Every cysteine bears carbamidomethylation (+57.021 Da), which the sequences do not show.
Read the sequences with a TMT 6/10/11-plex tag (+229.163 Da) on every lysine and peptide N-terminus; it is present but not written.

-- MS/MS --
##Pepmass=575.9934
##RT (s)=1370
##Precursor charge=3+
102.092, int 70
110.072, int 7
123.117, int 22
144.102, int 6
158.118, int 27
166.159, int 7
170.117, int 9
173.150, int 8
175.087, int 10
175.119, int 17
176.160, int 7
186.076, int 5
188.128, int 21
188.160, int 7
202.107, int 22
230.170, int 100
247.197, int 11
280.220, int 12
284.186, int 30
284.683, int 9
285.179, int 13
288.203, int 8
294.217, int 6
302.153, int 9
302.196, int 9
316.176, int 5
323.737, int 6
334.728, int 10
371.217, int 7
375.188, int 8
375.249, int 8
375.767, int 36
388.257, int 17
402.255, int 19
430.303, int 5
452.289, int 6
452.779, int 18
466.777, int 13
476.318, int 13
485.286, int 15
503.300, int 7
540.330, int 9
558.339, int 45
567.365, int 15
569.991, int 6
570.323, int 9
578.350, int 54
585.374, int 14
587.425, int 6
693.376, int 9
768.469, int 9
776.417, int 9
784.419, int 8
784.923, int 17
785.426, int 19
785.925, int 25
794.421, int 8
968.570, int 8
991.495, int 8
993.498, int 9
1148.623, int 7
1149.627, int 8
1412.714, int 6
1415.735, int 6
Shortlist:
#1 KSEETDW[Oxidation]K (prob. 0.90)
Mods: oxidation on W7
Calculated mass: 1724.9554 Da
Intensity explained: 27%
Organism: Mus musculus
Residues the ladder does not order: S2-E3, W7-K8
Identified fragments: 230.170 is whole tag; 294.217 is b1 2+; 402.255 is b3 2+; 466.777 is b4 2+; 569.991 is precursor-H2O 3+; 570.323 is precursor-NH3 3+; 578.350 is y2; 587.425 is b1; 693.376 is y3; 776.417 is y4-H2O; 794.421 is y4; 1148.623 is b6; 1149.627 is b6 13C

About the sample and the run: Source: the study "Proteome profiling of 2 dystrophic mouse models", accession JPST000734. Material from Mus musculus was analysed. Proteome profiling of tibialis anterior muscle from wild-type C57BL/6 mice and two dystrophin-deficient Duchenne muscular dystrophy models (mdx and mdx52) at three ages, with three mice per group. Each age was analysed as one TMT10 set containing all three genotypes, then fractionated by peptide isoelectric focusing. Proteolysis was carried out with trypsin. The instrument in this experiment was Q Exactive; ions were fragmented by HCD.